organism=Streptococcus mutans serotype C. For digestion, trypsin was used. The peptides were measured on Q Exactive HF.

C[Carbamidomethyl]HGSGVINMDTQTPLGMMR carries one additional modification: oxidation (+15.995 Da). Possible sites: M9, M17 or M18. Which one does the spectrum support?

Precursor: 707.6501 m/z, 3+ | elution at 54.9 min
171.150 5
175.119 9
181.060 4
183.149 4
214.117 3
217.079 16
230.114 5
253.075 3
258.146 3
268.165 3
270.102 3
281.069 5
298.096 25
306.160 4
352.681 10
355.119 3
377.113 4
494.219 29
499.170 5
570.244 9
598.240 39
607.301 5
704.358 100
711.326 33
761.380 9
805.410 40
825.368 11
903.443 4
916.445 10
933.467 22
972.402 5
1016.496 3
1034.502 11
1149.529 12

The evidence from y4 at 494.219, y6 at 704.358 and y7 at 805.410 fits M9 and not M17. The modification must be on M9, not on M18, to fit y4 at 494.219, y6 at 704.358 and y7 at 805.410. The modification is on M9: C[Carbamidomethyl]HGSGVINM[Oxidation]DTQTPLGMMR.

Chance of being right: 99%
Labelled peaks:
ion	m/z
y1	175.12
TQ internal	230.11
PLG internal	268.17
a2	270.10
b2	298.10
y2	306.16
y6++	352.68
b3	355.12
NM[Oxidation]D internal	377.11
y4	494.22
b5	499.17
a6	570.24
b6	598.24
y5	607.30
y6	704.36
b7	711.33
y7	805.41
b8	825.37
y8-NH3	916.45
y8	933.47
b9	972.40
y9-H2O	1016.50
y9	1034.50
y10	1149.53